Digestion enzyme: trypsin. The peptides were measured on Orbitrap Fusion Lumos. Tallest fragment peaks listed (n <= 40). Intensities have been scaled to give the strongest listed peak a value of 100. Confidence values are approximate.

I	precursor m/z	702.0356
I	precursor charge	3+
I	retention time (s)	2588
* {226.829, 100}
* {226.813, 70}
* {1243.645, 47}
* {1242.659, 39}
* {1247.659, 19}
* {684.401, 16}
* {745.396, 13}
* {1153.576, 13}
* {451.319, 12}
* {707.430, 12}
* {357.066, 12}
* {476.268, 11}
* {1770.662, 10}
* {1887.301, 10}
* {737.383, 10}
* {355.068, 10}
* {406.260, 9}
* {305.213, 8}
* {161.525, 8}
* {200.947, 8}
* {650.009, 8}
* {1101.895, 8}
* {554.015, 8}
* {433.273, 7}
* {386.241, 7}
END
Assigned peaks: 451.319 [y1 +K[TMTpro]]; 707.430 [y3 +QQ]; 476.268 [y5++ +PM[Oxidation]]; 737.383 [b4]; 1153.576 [b8]; 305.213 [cleaved tag]
What it could be:
1. [TMTpro]-M[Oxidation]SPTTVTDPM[Oxidation]QQK[TMTpro]: probable
Elemental formula: C76[13C]14H152N18[15N]4O30S2 | Monoisotopic mass: 2103.0837 Da | Mass error: +0.6 ppm | Bond coverage: 4 of 12 | Neutral mass: 2103.085 Da | Order taken from the database: M1-T4, T5-D8, P9-M10